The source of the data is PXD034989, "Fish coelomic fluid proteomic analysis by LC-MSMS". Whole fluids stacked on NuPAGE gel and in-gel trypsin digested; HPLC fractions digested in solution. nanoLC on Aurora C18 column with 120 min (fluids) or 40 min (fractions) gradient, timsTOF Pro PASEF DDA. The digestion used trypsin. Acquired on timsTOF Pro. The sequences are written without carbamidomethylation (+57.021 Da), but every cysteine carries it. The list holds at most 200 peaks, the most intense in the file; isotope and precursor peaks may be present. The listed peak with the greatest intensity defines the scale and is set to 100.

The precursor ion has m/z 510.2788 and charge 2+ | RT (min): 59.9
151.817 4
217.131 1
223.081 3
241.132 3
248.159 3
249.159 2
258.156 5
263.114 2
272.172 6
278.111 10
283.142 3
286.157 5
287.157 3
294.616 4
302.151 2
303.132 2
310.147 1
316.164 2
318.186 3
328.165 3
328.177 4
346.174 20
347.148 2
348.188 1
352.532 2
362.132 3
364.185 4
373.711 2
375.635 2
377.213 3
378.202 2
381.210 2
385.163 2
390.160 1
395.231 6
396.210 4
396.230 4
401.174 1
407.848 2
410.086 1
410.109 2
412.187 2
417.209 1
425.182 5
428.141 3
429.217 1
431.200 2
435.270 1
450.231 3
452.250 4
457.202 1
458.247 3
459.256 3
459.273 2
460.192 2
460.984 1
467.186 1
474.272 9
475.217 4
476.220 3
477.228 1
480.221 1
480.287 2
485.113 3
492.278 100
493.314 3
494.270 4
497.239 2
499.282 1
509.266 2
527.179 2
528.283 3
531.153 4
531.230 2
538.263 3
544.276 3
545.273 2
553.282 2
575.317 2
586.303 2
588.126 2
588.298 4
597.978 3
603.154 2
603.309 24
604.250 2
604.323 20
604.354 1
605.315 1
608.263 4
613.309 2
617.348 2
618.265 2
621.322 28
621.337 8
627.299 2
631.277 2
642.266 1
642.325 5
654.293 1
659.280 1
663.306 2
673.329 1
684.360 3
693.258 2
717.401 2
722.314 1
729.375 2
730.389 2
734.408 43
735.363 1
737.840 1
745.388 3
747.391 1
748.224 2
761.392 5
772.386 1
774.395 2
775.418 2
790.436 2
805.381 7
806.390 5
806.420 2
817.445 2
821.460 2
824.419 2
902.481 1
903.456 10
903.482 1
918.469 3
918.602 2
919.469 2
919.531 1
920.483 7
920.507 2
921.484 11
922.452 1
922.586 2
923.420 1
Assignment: VWIEPFTK
ID confidence: confident
Chemical formula: C51H74N10O12; Cleavages seen: 6 of 7; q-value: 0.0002; Order not fixed by the main ion series: T7-K8
Explained peaks:
ion	m/z
y2	248.159
a2	258.156
b2	286.157
int(PFT-H2O)	328.165
int(PFT)	346.174
y3-H2O	377.213
y3-NH3	378.202
y3	395.231
y4-H2O	474.272
int(EPFT)	475.217
int(EPFT) M+1	476.220
int(EPFT) M+2	477.228
y4	492.278
b4	528.283
y5-H2O	603.309
y5	621.322
y6	734.408
b6	772.386
y7-H2O	902.481
y7-NH3	903.456
y7	920.483